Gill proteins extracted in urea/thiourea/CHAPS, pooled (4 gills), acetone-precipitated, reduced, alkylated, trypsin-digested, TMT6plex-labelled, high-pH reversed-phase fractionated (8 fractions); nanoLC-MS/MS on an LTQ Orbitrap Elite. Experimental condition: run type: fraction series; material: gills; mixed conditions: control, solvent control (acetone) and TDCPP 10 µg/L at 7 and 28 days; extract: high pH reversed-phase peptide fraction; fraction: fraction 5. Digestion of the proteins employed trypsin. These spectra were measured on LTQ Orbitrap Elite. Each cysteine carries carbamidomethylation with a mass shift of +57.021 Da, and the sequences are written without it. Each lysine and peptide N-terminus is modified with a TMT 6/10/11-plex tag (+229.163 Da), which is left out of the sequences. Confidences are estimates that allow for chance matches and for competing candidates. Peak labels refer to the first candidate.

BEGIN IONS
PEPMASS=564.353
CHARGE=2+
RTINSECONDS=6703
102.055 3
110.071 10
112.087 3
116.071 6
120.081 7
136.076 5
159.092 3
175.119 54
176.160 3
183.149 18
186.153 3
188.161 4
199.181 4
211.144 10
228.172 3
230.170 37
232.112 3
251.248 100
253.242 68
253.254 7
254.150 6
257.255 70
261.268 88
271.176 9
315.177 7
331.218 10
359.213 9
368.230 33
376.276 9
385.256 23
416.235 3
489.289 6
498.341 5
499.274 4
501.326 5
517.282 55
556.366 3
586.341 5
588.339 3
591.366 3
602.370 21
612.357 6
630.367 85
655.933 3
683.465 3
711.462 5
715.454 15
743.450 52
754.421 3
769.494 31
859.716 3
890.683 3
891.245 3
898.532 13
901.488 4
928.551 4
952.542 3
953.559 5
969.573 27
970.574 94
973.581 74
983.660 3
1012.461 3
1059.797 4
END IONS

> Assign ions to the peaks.
y1 = 175.12 | y3 = 385.26 | y4 = 498.34 | y7 = 769.49 | b1 = 359.21 | b2 = 416.24 | b3 = 517.28 | b4 = 630.37 | b5 = 743.45 | y2-NH3 = 271.18 | y3-NH3 = 368.23 | b3-H2O = 499.27 | b4-H2O = 612.36 | a1 = 331.22 | a3 = 489.29 | a4 = 602.37 | a5 = 715.45 | imm(E) = 102.06 | imm(R-NH3) = 112.09 | tag ion = 230.17

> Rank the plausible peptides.
EGTLIPLR
Confidence in the match: 99%
Lower-ranked matches: none in contention